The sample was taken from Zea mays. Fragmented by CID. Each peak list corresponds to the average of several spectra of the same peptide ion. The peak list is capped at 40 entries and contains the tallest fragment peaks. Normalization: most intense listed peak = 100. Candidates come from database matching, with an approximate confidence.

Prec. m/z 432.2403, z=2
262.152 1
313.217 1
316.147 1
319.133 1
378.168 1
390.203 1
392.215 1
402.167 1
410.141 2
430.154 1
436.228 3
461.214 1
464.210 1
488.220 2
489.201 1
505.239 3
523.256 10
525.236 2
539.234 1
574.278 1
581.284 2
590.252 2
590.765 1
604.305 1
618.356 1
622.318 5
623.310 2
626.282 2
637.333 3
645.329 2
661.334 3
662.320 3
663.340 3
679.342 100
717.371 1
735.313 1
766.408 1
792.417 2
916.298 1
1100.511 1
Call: AIGVSNFR
Confidence: near certain
Also possible: n/a
Elemental formula: C38H62N12O11
Theoretical neutral mass: 862.4661 Da
Intensity explained: 75%
Cleavages seen: 5 of 7
Labelled peaks:
y_3 436.23
y_4-H2O 505.24
y_4 523.26
y_5-H2O 604.31
y_5 622.32
y_5 iso1 623.31
y_6-H2O 661.33
y_6-NH3 662.32
y_6 679.34
y_7 792.42